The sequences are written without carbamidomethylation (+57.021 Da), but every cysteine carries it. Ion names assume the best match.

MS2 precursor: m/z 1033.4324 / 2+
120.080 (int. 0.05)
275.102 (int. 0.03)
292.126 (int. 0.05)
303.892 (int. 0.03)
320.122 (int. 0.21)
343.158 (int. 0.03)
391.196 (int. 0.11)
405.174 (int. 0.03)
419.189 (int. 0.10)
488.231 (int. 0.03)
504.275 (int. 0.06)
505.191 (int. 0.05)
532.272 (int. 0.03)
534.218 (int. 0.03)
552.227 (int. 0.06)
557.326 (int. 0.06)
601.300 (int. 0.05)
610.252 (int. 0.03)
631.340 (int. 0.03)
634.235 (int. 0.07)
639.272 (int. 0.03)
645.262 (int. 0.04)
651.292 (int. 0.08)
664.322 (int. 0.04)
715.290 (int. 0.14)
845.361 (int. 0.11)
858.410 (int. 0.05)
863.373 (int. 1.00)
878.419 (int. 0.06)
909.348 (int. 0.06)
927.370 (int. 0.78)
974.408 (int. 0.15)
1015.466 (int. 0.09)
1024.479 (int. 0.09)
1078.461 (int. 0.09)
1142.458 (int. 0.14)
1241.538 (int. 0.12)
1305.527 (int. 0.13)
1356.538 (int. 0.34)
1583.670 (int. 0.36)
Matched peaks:
immonium F: 120.080
a3: 292.126
b3: 320.122
LND internal: 343.158
a4: 391.196
y3-H2O: 405.174
b4: 419.189
y4-CH4SO: 488.231
a5: 504.275
PDYE internal: 505.191
b5: 532.272
y4-H2O: 534.218
y4: 552.227
y5-CH4SO: 651.292
y5: 715.290
y7-CH4SO: 863.373
y7: 927.370
y9-CH4SO: 1078.461
y9: 1142.458
y10: 1305.527
y13-CH4SO: 1583.670
Sequence: N[+0.9840]GFVLNDYSQPDYEEM[+15.9949]K
Match confidence: 98%
Molecular formula: C90H128N20O34S; Monoisotopic mass: 2064.8623 Da; Precursor mass error: -5.8 ppm; Matched intensity: 71%; Bond coverage: 8 of 16; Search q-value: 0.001; Source protein: Uncharacterized protein (PPAR00522_LOCUS15330, A0A7S0YPK2); Precursor neutral mass: 2064.850 Da

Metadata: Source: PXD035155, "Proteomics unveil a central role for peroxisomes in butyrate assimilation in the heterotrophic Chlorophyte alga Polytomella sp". The sample was taken from Polytomella sp. SAG 198.80. The sample: strain: SAG 198.80; material: cells; medium: HAP medium with acetate (1 gC/L); time: exponential growth phase. Enzymatic digestion was performed using trypsin. Acquisition instrument: Q Exactive HF.